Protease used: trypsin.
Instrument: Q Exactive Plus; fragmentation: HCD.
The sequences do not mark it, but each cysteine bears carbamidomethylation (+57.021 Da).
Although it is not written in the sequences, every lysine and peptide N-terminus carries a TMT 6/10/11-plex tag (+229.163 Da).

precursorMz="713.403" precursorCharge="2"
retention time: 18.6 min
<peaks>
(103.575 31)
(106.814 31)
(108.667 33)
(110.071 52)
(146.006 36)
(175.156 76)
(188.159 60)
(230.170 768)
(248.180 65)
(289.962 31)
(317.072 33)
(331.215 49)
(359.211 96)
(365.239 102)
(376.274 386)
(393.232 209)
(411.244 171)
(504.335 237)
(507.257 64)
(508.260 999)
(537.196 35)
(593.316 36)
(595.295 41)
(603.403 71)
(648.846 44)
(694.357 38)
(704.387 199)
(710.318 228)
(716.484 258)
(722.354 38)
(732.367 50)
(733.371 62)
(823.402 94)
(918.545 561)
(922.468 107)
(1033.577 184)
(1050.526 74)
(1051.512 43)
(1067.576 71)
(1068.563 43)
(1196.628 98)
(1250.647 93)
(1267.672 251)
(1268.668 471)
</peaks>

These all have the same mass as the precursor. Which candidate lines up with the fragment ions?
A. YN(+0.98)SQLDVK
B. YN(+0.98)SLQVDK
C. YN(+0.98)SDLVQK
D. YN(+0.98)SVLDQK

C: YN(+0.98)SDLVQK.

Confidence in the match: 99%
Peak assignments: y1 (376.274); y2 (504.335); y3 (603.403); y4 (716.484); y6 (918.545); y7 (1033.577); b1 (393.232); b2 (508.260); b3 (595.295); b4 (710.318); b5 (823.402); b6 (922.468); b7 (1050.526); a1 (365.239); intact tag (230.170)